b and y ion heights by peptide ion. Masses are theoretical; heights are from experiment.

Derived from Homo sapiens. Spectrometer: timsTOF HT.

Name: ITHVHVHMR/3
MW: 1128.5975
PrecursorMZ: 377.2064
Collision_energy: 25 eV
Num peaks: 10
306.159 893 y2
340.176 720 y5^2
389.711 759 y6^2
443.218 999 y3
451.266 509 b4
458.240 960 y7^2
508.764 509 y8^2
542.287 567 y4
679.346 989 y5
778.414 826 y6

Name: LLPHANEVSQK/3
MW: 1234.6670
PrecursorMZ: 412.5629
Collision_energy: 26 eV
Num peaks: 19
227.175 99 b2
275.171 64 y2
324.228 84 b3
362.203 400 y3
456.730 999 y8^2
461.272 257 y4
461.287 56 b4
505.257 799 y9^2
532.324 98 b5
545.288 126 b10^2
561.799 221 y10^2
590.314 125 y5
646.367 51 b6
704.357 386 y6
775.394 852 y7
775.410 667 b7
874.478 72 b8
912.453 257 y8
1009.506 31 y9

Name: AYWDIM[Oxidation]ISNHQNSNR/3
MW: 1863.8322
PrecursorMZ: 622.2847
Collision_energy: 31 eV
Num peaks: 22
376.194 160 y3
378.181 532 y6^2
421.187 224 b3
435.202 327 y7^2
478.718 311 y8^2
490.237 308 y4
535.260 342 y9^2
608.778 281 y10^2
618.295 646 y5
665.320 220 y11^2
688.309 391 b11^2
722.833 999 y12^2
745.330 539 b12^2
755.354 175 y6
796.333 186 b6
815.873 961 y13^2
869.397 167 y7
897.405 444 y14^2
909.417 308 b7
956.429 414 y8
1069.513 190 y9
1216.549 194 y10

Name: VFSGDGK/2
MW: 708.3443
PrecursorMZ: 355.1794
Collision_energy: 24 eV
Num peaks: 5
204.134 241 y2
319.161 263 y3
376.183 482 y4
463.215 999 y5
610.283 396 y6

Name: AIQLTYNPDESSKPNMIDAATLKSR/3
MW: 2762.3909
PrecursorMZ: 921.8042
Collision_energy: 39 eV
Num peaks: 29
262.151 494 y2
313.187 540 b3
373.730 588 y7^2
390.246 264 y3
426.271 294 b4
487.785 599 y9^2
503.330 388 y4
527.319 664 b5
553.305 476 y10^2
658.853 400 y12^2
675.415 259 y6
690.382 429 b6
722.901 452 y13^2
746.452 270 y7
804.425 441 b7
809.933 259 y15^2
861.479 229 y8
874.454 241 y16^2
895.425 217 b16^2
974.563 353 y9
980.494 934 y18^2
1037.515 699 y19^2
1044.999 335 b19^2
1119.047 970 y20^2
1169.571 999 y21^2
1187.583 405 b22^2
1226.113 494 y22^2
1290.142 229 y23^2
1316.699 235 y12

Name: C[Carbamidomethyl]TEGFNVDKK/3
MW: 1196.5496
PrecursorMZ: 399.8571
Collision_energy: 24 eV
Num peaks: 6
390.235 999 y3
404.222 623 y7^2
448.150 739 b4
489.303 843 y4
595.218 519 b5
603.346 869 y5

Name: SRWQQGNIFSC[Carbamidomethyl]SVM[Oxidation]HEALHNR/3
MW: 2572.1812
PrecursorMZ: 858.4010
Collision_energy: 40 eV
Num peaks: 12
426.221 348 y3
438.725 999 y7^2
539.305 391 y4
561.777 879 y9^2
610.342 380 y5
739.385 673 y6
857.401 380 b7
876.443 380 y7
944.433 543 y16^2
970.485 912 b8
1023.479 901 y8
1364.616 337 b11

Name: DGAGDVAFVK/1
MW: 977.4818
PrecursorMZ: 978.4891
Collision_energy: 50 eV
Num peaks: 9
393.250 293 y3
416.141 314 b5
464.287 162 y4
563.355 152 y5
586.247 528 b7
678.382 513 y6
733.315 999 b8
832.384 298 b9
863.462 701 y9

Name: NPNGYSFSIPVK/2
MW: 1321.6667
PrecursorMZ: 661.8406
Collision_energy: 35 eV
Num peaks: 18
212.103 83 b2
246.181 130 y2
326.146 182 b3
343.234 999 y3
383.167 354 b4
456.318 139 y4
543.350 304 y5
546.231 179 b5
633.263 154 b6
690.419 213 y6
777.451 646 y7
780.331 150 b7
867.363 222 b8
940.514 239 y8
980.447 83 b9
997.535 340 y9
1111.578 138 y10
1208.631 74 y11

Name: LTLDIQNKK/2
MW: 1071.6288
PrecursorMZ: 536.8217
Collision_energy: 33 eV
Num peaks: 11
215.139 248 b2
275.208 217 y2
389.251 240 y3
443.250 151 b4
517.309 448 y4
556.334 148 b5
630.393 765 y5
745.420 757 y6
858.504 999 y7
926.531 103 b8
959.552 171 y8

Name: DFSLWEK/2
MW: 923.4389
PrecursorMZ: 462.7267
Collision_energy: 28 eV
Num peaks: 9
263.103 141 b2
276.155 137 y2
350.135 173 b3
462.235 286 y3
575.319 173 y4
649.298 89 b5
662.351 999 y5
778.341 91 b6
809.419 67 y6

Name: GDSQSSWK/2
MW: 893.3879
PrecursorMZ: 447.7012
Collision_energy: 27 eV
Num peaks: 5
333.192 289 y2
420.224 421 y3
507.256 277 y4
635.315 999 y5
722.347 223 y6